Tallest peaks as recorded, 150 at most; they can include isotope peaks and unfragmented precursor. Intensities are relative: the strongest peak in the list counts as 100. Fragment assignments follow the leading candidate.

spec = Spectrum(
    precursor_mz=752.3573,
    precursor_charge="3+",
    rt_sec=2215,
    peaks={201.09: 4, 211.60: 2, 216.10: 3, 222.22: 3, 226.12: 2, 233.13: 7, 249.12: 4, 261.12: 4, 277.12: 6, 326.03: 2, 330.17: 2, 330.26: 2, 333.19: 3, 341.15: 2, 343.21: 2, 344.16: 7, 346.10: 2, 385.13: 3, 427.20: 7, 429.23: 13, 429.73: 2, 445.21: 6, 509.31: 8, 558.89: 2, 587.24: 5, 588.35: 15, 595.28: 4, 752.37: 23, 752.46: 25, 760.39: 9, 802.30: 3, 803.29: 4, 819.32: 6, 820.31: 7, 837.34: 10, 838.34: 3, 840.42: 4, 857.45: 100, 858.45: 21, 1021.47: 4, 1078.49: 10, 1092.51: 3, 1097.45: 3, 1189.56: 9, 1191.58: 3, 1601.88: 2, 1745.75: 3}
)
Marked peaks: 588.35 [y5], 760.39 [y7], 857.45 [y8], 429.23 [y8^2+], 216.10 [b2], 344.16 [b3], 587.24 [b5], 837.34 [b7], 1097.45 [b9], 840.42 [y8-17], 819.32 [b7-18], 820.31 [b7-17], 233.13 [internal YP-28], 261.12 [internal YP], 341.15 [internal PGDA], 429.73 [y8^2+ 13C], 838.34 [b7 13C], 858.45 [y8 13C]
Proposed sequence: TNQNESYPYTTVPGDALQTR 90%
Formula: C96H147N27O36; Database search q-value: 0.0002; Source protein: Peptidase, M16 family (CT1548, Q8KC77); Protein's organism: Chlorobaculum tepidum; Measured neutral mass: 2254.050 Da; Residues whose order the peaks leave open: T1-N2, N4-E5, S6-Y7, P8-Y9, T10-V12, G14-D15, A16-R20

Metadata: The specimen is from Chlorobaculum tepidum TLS. Recorded for this sample: material: extracellular sulfur globules; time: 20 hours post incubation. Cleavage enzyme: trypsin. Fragmentation technique: HCD.